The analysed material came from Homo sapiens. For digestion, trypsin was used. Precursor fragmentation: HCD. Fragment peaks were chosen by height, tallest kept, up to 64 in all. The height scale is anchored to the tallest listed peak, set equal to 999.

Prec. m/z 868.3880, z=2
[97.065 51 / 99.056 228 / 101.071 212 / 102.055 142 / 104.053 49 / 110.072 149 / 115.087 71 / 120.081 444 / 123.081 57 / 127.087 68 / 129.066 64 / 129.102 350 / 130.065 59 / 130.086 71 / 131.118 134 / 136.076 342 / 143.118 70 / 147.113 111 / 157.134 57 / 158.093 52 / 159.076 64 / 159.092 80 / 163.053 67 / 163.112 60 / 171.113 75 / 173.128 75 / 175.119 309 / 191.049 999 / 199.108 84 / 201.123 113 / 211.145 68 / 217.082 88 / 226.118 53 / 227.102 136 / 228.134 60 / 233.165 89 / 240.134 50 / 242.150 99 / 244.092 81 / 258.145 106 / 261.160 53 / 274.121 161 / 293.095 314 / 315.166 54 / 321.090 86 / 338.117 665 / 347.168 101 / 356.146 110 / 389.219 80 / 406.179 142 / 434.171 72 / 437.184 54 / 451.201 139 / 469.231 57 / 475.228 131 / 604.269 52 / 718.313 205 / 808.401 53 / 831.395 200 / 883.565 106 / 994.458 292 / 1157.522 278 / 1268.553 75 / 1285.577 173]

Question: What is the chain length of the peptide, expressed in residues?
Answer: It contains 13 residues.

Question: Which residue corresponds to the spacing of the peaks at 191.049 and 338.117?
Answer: Difference 147.068, in line with phenylalanine (F) (residue mass 147.068).

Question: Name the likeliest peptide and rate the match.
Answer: (+43.01)-M(+15.99)FLQYYLNEQGDR
Certainty: 99%

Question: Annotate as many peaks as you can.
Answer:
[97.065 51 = unassigned / 99.056 228 = unassigned / 101.071 212 = Q immonium / 102.055 142 = E immonium / 104.053 49 = M immonium / 110.072 149 = unassigned / 115.087 71 = unassigned / 120.081 444 = F immonium / 123.081 57 = unassigned / 127.087 68 = unassigned / 129.066 64 = unassigned / 129.102 350 = unassigned / 130.065 59 = unassigned / 130.086 71 = unassigned / 131.118 134 = unassigned / 136.076 342 = Y immonium / 143.118 70 = unassigned / 147.113 111 = unassigned / 157.134 57 = unassigned / 158.093 52 = y1-NH3 / 159.076 64 = unassigned / 159.092 80 = unassigned / 163.053 67 = a1 / 163.112 60 = unassigned / 171.113 75 = unassigned / 173.128 75 = unassigned / 175.119 309 = y1 / 191.049 999 = b1 / 199.108 84 = unassigned / 201.123 113 = unassigned / 211.145 68 = unassigned / 217.082 88 = unassigned / 226.118 53 = unassigned / 227.102 136 = unassigned / 228.134 60 = int. LN / 233.165 89 = int. FL-CO / 240.134 50 = unassigned / 242.150 99 = int. LQ / 244.092 81 = int. NE / 258.145 106 = unassigned / 261.160 53 = int. FL / 274.121 161 = b2-CH4SO / 293.095 314 = unassigned / 315.166 54 = unassigned / 321.090 86 = unassigned / 338.117 665 = b2 / 347.168 101 = y3 / 356.146 110 = unassigned / 389.219 80 = int. FLQ / 406.179 142 = unassigned / 434.171 72 = unassigned / 437.184 54 = unassigned / 451.201 139 = b3 / 469.231 57 = unassigned / 475.228 131 = y4 / 604.269 52 = y5 / 718.313 205 = y6 / 808.401 53 = unassigned / 831.395 200 = y7 / 883.565 106 = unassigned / 994.458 292 = y8 / 1157.522 278 = y9 / 1268.553 75 = y10-NH3 / 1285.577 173 = y10]